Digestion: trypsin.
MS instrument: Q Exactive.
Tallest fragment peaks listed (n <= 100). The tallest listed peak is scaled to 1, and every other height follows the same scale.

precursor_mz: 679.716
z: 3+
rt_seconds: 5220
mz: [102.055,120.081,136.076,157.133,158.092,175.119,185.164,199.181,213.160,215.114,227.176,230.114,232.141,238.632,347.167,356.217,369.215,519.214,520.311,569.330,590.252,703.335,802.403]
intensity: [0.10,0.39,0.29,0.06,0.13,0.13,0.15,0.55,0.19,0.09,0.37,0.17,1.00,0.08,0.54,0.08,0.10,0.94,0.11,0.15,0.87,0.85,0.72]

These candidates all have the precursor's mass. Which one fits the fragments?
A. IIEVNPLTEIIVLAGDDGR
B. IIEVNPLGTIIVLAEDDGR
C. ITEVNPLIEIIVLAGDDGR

Option A, IIEVNPLTEIIVLAGDDGR.

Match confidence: 99%
What each peak is:
- 175.119: y1
- 232.141: y2
- 347.167: y3
- 519.214: y5
- 590.252: y6
- 703.335: y7
- 802.403: y8
- 227.176: b2
- 356.217: b3
- 569.330: b5
- 158.092: y1-NH3
- 215.114: y2-NH3
- 199.181: a2
- 185.164: int IV-CO
- 213.160: int IV
- 102.055: E immonium